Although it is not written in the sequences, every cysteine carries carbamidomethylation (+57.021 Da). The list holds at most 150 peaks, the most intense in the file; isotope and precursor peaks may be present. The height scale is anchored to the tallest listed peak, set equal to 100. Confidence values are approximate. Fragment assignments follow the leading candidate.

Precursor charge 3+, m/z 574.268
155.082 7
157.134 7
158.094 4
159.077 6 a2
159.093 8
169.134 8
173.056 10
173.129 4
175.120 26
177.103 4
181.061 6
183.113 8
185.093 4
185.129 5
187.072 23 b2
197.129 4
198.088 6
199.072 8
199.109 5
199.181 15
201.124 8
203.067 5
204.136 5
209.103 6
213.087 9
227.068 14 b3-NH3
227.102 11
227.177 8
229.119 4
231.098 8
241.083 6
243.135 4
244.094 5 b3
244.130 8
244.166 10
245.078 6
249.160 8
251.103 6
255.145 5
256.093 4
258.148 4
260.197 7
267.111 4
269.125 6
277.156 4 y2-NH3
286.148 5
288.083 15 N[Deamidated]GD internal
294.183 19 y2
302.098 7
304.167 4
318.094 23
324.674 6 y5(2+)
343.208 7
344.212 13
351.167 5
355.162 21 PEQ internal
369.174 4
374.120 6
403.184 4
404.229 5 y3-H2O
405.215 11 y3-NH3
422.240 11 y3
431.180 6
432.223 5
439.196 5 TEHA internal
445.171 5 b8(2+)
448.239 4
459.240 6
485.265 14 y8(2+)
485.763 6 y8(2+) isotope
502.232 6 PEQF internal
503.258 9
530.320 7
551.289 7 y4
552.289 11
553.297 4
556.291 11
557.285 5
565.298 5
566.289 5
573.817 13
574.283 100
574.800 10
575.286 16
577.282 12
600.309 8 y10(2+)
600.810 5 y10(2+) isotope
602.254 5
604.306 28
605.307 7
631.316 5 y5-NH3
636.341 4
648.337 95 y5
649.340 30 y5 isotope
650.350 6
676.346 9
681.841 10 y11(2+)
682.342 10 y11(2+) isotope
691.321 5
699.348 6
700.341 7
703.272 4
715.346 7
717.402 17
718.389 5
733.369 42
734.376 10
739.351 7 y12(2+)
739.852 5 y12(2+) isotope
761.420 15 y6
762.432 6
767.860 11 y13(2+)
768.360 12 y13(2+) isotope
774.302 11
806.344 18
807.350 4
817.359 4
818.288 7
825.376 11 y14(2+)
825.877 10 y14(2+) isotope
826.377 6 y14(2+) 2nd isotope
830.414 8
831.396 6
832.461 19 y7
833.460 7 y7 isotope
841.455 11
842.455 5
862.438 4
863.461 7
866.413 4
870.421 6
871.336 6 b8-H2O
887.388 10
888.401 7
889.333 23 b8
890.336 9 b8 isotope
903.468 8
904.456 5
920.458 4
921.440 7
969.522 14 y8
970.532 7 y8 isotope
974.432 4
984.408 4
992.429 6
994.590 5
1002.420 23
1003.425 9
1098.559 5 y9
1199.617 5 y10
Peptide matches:
#1 AN[Deamidated]GDYTEHAIPEQFK (98%)
PTMs: deamidation on N2; Cleavages seen: 13 of 14; Measured neutral mass: 1719.782 Da; Residues whose order the peaks leave open: F14-K15

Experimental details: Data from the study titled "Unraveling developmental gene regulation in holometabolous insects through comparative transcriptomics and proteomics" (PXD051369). Sample organism: Bombyx mori. Conditions of this sample: material: whole animal; time: pupa, day 3 post-pupation; stage: pupa. Cleavage enzyme: trypsin. The mass spectrometer used was Orbitrap Exploris 480, with HCD as the fragmentation method.